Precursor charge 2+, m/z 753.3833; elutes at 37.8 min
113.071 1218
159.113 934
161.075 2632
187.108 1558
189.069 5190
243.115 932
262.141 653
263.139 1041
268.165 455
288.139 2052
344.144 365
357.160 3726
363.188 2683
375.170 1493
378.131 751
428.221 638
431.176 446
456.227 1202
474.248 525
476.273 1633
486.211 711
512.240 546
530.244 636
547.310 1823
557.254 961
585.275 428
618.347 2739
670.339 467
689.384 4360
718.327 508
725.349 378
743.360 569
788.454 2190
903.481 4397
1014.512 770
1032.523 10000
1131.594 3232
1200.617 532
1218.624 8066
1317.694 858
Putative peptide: GMVSVEDVAAAITDK, 0.99
Calculated mass: 1504.7443 Da
Error: +5.1 ppm
Bond coverage: 12 of 14
Peptide ends: one end was not made by the enzyme
Residues the ladder does not order: G1-M2, D14-K15
Peak identities: 1032.523 [y10] | 1218.624 [y12] | 189.069 [b2] | 903.481 [y9] | 689.384 [y7] | 357.160 [b4-H2O] | 1131.594 [y11] | 618.347 [y6] | 363.188 [y3] | 161.075 [a2] | 788.454 [y8] | 288.139 [b3] | 547.310 [y5] | 476.273 [y4] | 187.108 [internal VS] | 375.170 [b4] | 456.227 [b5-H2O] | 159.113 [internal VS-CO] | 1317.694 [y13] | 1014.512 [y10-H2O] | 262.141 [y2] | 1200.617 [y12-H2O] | 431.176 [internal SVED] | 585.275 [b6-H2O] | 344.144 [internal VED]

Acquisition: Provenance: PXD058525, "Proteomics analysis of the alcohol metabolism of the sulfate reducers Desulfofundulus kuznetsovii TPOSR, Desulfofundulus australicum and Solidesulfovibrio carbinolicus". Sample details: organism: Desulfofundulus kuznetsovii; strain: TPOSR; material: cells; genotype: wild type; treatment: electron donor: lactate (control); dose: 20 mM; time: mid-exponential phase; setting: 55 °C. Proteolysis was carried out with trypsin. Recorded with HCD fragmentation (instrument: Orbitrap Exploris 480).